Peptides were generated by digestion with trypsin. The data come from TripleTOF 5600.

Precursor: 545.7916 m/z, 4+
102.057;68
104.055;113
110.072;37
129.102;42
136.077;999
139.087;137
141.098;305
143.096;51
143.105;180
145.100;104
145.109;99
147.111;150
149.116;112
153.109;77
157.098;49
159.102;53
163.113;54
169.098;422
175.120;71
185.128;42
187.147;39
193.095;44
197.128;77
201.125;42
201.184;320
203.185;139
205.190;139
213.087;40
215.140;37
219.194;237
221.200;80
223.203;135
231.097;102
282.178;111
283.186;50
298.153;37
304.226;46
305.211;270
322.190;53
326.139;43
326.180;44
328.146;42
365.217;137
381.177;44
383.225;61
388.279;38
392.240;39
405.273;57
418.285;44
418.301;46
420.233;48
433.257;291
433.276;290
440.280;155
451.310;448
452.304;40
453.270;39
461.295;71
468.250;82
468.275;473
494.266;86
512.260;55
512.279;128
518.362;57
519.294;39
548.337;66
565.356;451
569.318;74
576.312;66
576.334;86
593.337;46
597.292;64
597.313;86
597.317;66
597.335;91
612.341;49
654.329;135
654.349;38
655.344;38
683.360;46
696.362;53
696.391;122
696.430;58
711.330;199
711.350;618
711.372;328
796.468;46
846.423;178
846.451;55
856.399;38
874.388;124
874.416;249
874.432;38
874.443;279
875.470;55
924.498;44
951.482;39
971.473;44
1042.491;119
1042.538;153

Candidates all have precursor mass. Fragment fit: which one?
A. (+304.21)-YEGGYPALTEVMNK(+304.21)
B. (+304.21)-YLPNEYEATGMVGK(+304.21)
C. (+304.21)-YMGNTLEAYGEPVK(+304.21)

A
Count the b and y ions that match: 11 for A, 2 for B and 2 for C.

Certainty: 99%
Explained peaks:
* 104.055 = immonium M
* 136.077 = immonium Y
* 283.186 = y2²⁺
* 305.211 = tag ion
* 383.225 = int PALT
* 440.280 = a1
* 451.310 = y1
* 468.275 = b1
* 548.337 = y2-NH3
* 565.356 = y2
* 569.318 = a2
* 597.317 = b2
* 654.349 = b3
* 683.360 = a4
* 696.391 = y3
* 711.372 = b4
* 846.423 = a5
* 856.399 = b5-H2O
* 874.432 = b5
* 924.498 = y5
* 971.473 = b6